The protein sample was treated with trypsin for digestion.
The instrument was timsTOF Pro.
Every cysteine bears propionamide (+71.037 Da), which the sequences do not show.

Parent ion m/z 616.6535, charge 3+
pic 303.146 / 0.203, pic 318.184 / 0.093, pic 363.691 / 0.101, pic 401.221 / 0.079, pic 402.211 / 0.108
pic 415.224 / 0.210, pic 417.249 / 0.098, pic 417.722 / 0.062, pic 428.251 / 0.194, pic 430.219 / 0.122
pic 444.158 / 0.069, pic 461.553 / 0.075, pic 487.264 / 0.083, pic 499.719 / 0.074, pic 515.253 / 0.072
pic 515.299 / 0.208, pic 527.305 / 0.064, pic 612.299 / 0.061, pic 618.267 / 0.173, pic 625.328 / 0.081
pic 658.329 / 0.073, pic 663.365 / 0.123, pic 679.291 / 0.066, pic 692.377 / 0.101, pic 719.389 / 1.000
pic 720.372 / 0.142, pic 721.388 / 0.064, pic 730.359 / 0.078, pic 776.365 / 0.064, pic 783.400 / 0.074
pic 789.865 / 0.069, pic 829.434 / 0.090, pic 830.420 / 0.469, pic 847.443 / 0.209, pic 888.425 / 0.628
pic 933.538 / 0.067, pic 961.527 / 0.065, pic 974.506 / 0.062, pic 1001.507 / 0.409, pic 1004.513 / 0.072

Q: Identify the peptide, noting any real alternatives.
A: KLADQCTGLQGFLVFH
Match confidence: very high, 99%

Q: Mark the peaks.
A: 303.146 y2; 318.184 int GFL; 402.211 y3; 417.249 int GFLV; 428.251 b4; 515.299 y4; 658.329 b12-H2O 2+; 719.389 y6; 730.359 b6; 830.420 y7-NH3; 847.443 y7; 888.425 b8; 1001.507 b9

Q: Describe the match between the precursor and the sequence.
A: m/z calculated: 616.6539. Resulting error: -0.7 ppm.